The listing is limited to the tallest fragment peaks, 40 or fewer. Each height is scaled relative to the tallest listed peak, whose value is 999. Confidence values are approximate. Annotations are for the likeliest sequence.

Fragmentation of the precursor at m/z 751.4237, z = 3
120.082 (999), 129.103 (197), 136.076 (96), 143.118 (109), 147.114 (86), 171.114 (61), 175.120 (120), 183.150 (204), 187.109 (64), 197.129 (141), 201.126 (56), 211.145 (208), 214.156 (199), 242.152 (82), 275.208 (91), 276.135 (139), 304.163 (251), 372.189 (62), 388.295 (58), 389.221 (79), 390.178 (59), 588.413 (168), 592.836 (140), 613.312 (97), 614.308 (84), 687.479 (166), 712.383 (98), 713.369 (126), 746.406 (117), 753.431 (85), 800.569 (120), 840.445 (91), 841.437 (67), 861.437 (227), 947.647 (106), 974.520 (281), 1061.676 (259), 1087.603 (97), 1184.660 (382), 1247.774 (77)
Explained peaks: y1 = 147.11 | y2 = 275.21 | y3 = 388.30 | y5 = 588.41 | y6 = 687.48 | y7 = 800.57 | y8 = 947.65 | y9 = 1061.68 | y11 = 1247.77 | b2 = 242.15 | b3 = 389.22 | y1-H2O = 129.10 | y13-NH3++ = 753.43 | b3-NH3 = 372.19 | b5-H2O = 613.31 | b5-NH3 = 614.31 | b6-H2O = 712.38 | b6-NH3 = 713.37 | b7-H2O = 840.45 | b7-NH3 = 841.44 | a2 = 214.16 | internal SV = 187.11 | internal SL = 201.13 | internal FQ = 276.14 | internal FQN = 390.18 | Imm-F = 120.08
Best candidate: QIFQNVQM(ox)SVNFLVSLLKK
Confidence in the match: 50%
Also possible: QLFQNVQM(ox)SVNFLVSLLKK, 50%
Leucine and isoleucine cannot be told apart here.
Neutral mass: 2251.249 Da

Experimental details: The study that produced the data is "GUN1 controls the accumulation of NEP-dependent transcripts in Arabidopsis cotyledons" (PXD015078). Sample origin: Arabidopsis thaliana. Conditions of this sample: strain: Col-0; genotype: wild type; material: seedlings (cotyledons); treatment: none (no lincomycin); time: 6 days after sowing; extract: soluble protein fraction. Enzymatic digestion was performed using trypsin. MS used: Q Exactive.